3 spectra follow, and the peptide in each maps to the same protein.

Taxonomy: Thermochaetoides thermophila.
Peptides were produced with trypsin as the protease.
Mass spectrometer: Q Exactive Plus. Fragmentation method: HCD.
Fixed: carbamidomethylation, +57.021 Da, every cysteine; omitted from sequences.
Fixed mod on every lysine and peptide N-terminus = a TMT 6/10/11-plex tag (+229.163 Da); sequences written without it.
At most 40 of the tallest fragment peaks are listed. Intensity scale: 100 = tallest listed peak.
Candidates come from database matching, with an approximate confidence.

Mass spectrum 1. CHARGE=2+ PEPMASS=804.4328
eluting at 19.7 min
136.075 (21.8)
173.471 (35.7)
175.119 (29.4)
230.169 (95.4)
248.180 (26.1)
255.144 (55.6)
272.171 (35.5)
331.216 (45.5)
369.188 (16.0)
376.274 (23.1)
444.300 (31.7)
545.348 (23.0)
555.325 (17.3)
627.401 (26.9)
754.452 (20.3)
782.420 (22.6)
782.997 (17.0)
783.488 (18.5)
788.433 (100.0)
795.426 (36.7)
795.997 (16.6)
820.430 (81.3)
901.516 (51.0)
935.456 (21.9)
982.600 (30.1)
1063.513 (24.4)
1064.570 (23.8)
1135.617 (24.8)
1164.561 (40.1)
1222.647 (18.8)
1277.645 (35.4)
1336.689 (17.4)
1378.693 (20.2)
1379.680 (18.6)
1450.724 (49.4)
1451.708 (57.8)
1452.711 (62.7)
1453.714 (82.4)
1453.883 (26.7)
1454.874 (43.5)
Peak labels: 136.08 imm. Y, 175.12 y1, 230.17 whole tag, 255.14 y2-17, 272.17 y2, 331.22 b1, 369.19 y3-17, 444.30 b2, 545.35 b3, 788.43 b5, 795.43 parent-18^2+, 820.43 y7, 901.52 b6, 935.46 y8, 1063.51 y9, 1064.57 b7, 1135.62 b8, 1164.56 y10, 1222.65 b9, 1277.65 y11, 1336.69 b10
Candidates, best first: {"TLTQDLYASNPR": "firm"}

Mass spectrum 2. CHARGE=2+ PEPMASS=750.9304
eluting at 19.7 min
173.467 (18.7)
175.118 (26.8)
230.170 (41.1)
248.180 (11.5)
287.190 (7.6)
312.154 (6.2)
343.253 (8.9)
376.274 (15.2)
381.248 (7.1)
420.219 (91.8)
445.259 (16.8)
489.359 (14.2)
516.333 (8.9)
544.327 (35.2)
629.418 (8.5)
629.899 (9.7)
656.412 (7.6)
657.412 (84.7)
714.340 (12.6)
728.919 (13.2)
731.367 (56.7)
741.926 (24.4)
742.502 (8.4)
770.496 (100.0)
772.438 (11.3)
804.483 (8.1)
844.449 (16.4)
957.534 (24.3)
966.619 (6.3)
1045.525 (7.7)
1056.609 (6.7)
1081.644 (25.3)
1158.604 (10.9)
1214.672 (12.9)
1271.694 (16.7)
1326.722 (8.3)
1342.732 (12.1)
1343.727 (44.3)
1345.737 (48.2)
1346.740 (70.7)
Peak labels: 175.12 y1, 230.17 whole tag, 287.19 b1, 312.15 internal PVD, 420.22 y4, 445.26 b3, 516.33 a4, 544.33 b4, 629.42 a5, 657.41 b5, 714.34 y7-17, 731.37 y7, 741.93 parent-18^2+, 742.50 a6, 770.50 b6, 844.45 y8, 957.53 y9, 966.62 b8, 1056.61 y10, 1081.64 b9, 1214.67 y12
Candidates, best first: {"GGTVLIPVDSSAR": "firm"}

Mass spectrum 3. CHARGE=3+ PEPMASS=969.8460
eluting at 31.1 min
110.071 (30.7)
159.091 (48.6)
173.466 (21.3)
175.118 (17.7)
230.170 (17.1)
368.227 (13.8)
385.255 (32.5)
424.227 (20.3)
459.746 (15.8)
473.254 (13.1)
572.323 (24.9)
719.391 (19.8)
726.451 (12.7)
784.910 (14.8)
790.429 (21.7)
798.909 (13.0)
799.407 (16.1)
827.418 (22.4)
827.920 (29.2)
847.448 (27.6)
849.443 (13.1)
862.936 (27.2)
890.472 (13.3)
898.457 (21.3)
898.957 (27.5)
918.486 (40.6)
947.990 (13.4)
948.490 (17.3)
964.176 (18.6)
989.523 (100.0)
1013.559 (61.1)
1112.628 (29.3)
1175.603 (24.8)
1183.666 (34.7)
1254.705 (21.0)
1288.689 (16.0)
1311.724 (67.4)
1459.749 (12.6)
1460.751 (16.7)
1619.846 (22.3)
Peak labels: 110.07 imm. H, 159.09 imm. W, 175.12 y1, 230.17 whole tag, 368.23 y3-17, 385.26 y3, 473.25 b2, 572.32 b3, 719.39 b4, 726.45 y6, 790.43 b5, 798.91 b14^2+, 799.41 b14^2+ isotope, 827.42 b15^2+, 827.92 b15^2+ isotope, 847.45 b6, 862.94 b16^2+, 898.46 b17^2+, 898.96 b17^2+ isotope, 918.49 b7, 947.99 b18^2+, 948.49 b18^2+ isotope, 964.18 parent-17^3+, 989.52 b8, 1013.56 y9, 1112.63 y10, 1175.60 b9, 1183.67 y11, 1254.71 y12, 1288.69 b10, 1311.72 y13, 1459.75 b13, 1460.75 b13 isotope, 1619.85 y17
Candidates, best first: {"ENVFAGAAWLGGGHGAAVGTEVIEPLR": "firm"}

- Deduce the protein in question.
  Cleavage and polyadenylation specificity factor subunit 2 (CTHT_0017020, G0S2F2, Chaetomium thermophilum).

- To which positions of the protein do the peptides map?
  TLTQDLYASNPR (97-108), ENVFAGAAWLGGGHGAAVGTEVIEPLR (214-240), GGTVLIPVDSSAR (276-288).

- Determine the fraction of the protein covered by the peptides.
  Coverage 5% (52/998 residues).